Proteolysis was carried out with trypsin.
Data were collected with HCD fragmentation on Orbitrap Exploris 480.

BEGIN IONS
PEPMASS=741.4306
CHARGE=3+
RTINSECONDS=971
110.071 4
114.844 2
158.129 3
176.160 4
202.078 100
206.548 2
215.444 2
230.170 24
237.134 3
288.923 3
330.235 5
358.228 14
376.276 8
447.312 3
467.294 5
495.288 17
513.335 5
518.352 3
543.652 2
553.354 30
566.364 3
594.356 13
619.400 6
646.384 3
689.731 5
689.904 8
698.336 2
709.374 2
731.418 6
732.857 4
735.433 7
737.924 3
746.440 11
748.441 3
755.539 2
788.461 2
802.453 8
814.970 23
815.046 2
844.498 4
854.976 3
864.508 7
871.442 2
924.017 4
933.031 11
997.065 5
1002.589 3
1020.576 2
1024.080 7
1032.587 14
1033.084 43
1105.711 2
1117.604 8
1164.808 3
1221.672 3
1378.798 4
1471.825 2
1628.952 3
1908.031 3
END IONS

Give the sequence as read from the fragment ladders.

The precursor m/z of 741.4306 at charge 3+ translates to a neutral mass of 2221.270 Da.

y series, reading in from the C-terminus, initial value water plus a proton (19.018):
y1 376.276: +357.258 = K(+229.16)
y2 447.312: +71.036 = A
y3 518.352: +71.040 = A
y4 619.400: +101.048 = T
y5 748.441: +129.041 = E
y6 1105.711: +357.270 = K(+229.16)
y(n) 1378.798: +273.087 = a gap, left open
y(n) 1628.952: +250.154 = maybe H + L/I; order not shown
Subtract the last y ion from the whole peptide (MH+): 593.33 = a gap, left open

b ladder from the N-terminus, baseline proton = 1.007:
b1 358.228: +357.221 = Q with the terminal +229.16
b2 495.288: +137.060 = H
b3 594.356: +99.068 = V
b4 731.418: +137.062 = H
b5 844.498: +113.080 = L/I
b(n) 1117.604: +273.106 = maybe C(+57.02) + L/I, or S + W; order not shown

The steps fix [TMT6plex]-QHVHL{273.106}K[TMT6plex]ETAAK[TMT6plex], where a mass stands for residues that they leave open. Any L could be I.

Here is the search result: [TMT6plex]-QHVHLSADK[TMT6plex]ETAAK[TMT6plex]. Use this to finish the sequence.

- SAD: calculated 273.096, observed 273.106
Total: 2221.279 Da calculated, 2221.270 Da from the precursor.

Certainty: confident
Peak identities: y1 (376.276) | y2 (447.312) | y3 (518.352) | y4 (619.400) | y5 (748.441) | y6 (1105.711) | y6^2+ (553.354) | y8^2+ (646.384) | y9 (1378.798) | y9^2+ (689.904) | y10^2+ (746.440) | y11 (1628.952) | y11^2+ (814.970) | y11^3+ (543.652) | y12^2+ (864.508) | y13^2+ (933.031) | b1 (358.228) | b2 (495.288) | b3 (594.356) | b4 (731.418) | b5 (844.498) | b8 (1117.604) | b9^2+ (737.924) | b10^2+ (802.453) | b13^2+ (924.017) | a1 (330.235) | a2 (467.294) | a3 (566.364) | p-H2O^3+ (735.433) | internal-HV (237.134) | H immonium (110.071) | intact tag (230.170)